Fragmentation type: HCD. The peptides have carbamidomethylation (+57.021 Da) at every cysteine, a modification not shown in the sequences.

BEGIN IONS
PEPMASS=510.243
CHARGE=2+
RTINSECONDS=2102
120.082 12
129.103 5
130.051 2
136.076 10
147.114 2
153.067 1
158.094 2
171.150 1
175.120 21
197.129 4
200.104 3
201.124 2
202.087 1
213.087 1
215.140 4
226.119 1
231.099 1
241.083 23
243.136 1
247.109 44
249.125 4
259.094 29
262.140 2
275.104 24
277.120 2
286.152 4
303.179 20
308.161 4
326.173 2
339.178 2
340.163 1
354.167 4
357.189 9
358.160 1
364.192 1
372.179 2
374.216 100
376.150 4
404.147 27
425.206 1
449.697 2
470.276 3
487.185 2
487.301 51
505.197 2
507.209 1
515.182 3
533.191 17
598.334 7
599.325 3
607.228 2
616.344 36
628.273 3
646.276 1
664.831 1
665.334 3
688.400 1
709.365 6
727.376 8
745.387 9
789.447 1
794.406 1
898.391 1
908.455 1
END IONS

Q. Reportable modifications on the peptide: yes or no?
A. Yes, cyclisation to pyroglutamate on the N-terminus.

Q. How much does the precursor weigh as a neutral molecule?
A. 1018.471 Da, which is the difference m/z − 1.00728 multiplied by 2.

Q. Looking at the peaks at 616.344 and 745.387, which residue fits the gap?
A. The residue mass of glutamate (E) is 129.043, which matches the gap of 129.043.

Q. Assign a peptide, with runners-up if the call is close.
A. [Gln->pyro-Glu]-QYEEIAQR (prob. 99%)

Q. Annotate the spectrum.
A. 136.076 [immonium Y], 158.094 [y1-NH3], 175.120 [y1], 200.104 [int(AQ)], 215.140 [int(EI-CO)], 231.099 [int(EE-CO)], 241.083 [int(EE-H2O)], 243.136 [int(EI)], 247.109 [a2], 259.094 [int(EE)], 275.104 [b2], 286.152 [y2-NH3], 303.179 [y2], 354.167 [int(EEI-H2O)], 357.189 [y3-NH3], 364.192 [y6-H2O²⁺], 372.179 [int(EEI)], 374.216 [y3], 376.150 [a3], 404.147 [b3], 470.276 [y4-NH3], 487.301 [y4], 505.197 [a4], 515.182 [b4-H2O], 533.191 [b4], 598.334 [y5-H2O], 616.344 [y5], 646.276 [b5], 727.376 [y6-H2O], 745.387 [y6], 908.455 [y7]

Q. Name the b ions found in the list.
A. b2, b3, b4 and b5.

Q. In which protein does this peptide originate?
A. Keratin, type II cytoskeletal 6A (KRT6A, P02538), residues 340 to 347; the same sequence is also encoded elsewhere (other genes: 5).

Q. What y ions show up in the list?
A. y1, y2, y3, y4, y5, y6 and y7.